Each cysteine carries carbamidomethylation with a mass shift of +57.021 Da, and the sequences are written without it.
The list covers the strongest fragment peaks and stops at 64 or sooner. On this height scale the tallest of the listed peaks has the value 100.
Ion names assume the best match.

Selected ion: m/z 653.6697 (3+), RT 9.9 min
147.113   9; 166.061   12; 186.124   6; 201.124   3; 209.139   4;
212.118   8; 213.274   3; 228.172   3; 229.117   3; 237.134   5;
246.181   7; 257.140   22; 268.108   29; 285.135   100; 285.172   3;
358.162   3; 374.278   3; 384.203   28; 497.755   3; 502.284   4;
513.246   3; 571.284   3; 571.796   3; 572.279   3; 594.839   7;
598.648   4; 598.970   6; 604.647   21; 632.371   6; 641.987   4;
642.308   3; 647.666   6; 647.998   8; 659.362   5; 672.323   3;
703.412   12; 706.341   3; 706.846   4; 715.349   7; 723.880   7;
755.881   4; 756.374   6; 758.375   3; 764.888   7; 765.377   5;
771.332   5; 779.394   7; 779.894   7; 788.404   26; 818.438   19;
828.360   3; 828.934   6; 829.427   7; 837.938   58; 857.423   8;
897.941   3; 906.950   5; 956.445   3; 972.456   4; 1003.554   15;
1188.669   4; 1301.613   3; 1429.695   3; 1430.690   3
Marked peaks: 147.113 is y1, 246.181 is y2, 374.278 is y3, 1003.554 is y8, 502.284 is y8²⁺, 201.124 is b2, 956.445 is b8, 857.423 is b14²⁺, 906.950 is b15²⁺, 228.172 is y2-H2O, 897.941 is b15-H2O²⁺, 647.666 is prec-H2O³⁺, 647.998 is prec-NH3³⁺
Ranking:
1. SLYS[+27.9949]SNIYKEAWDKVK (10%)
2. SLYSS[+27.9949]NIYKEAWDKVK (10%)
3. S[+27.9949]LYSSNIYKEAWDKVK (5%)
The peaks do not settle the modification site.

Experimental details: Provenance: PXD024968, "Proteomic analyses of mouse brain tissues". The biological material was derived from Mus musculus. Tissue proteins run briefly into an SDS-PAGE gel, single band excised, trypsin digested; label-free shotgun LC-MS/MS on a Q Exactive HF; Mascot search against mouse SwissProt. Proteolytic enzyme: trypsin. These are HCD spectra acquired on Q Exactive HF.